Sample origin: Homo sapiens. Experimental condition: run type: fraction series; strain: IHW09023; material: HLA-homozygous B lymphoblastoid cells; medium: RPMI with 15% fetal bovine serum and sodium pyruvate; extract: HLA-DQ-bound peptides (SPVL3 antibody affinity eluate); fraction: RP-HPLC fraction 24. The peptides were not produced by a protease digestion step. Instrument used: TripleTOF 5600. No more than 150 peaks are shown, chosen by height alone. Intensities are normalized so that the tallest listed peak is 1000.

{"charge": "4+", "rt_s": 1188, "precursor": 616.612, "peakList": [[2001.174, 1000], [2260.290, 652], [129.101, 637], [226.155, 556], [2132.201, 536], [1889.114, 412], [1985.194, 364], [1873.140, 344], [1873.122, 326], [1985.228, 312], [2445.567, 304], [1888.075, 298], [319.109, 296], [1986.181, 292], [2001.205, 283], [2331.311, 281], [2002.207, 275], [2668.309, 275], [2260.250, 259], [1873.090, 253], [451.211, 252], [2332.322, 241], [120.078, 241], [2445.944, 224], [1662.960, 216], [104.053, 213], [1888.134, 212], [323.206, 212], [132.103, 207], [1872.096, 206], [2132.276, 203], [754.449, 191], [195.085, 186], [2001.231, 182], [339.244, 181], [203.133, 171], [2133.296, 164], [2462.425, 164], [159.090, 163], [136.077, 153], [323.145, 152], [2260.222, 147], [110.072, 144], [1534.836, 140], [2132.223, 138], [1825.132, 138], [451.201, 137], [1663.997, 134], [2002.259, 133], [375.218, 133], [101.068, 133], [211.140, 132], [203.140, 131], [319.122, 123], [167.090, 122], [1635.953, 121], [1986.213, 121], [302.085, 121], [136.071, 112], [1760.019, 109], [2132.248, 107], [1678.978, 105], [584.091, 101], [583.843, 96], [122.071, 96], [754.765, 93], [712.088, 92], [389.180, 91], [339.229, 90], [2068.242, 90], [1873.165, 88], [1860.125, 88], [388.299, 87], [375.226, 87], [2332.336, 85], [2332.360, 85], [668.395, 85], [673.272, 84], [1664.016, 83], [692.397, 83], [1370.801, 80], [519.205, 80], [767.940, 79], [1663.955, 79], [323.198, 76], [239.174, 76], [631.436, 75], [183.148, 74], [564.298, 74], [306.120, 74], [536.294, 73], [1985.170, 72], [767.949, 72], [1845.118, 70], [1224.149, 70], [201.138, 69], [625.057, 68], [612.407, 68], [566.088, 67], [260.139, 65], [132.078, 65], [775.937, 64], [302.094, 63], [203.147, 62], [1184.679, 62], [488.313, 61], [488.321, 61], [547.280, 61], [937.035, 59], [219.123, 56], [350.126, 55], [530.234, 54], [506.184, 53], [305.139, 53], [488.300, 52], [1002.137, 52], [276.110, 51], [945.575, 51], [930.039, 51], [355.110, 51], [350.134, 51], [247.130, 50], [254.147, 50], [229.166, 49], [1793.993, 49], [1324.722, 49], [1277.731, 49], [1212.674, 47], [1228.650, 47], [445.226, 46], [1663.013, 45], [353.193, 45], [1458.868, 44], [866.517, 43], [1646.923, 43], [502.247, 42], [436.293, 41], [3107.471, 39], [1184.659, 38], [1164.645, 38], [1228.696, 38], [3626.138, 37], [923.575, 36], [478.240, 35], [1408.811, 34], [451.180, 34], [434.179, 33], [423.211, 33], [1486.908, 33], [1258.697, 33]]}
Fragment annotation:
y1: 132.103
y2: 203.140
y4: 478.240
y14^3: 536.294
b2: 211.140
b3: 339.244
b4: 436.293
b15: 1662.960
b16: 1760.019
b17: 1873.122
b17^2: 937.035
b17^3: 625.057
b20^3: 754.449
b21: 2332.360
a2: 183.148
a17: 1845.118
immonium M: 104.053
b15 M+1: 1663.955
Interpretation: LPKPPKPVSKMRMATPLLM[+15.9949]QAL
Assignment confidence: 35%
Next best: LPKPPKPVSKM[+15.9949]RMATPLLMQAL - 25%; LPKPPKPVSKMRM[+15.9949]ATPLLMQAL - 25%
Localization is not certain.
Protein match: HLA class II histocompatibility antigen gamma chain (CD74, P04233)
Protein's organism: Homo sapiens
Observed mass: 2462.419 Da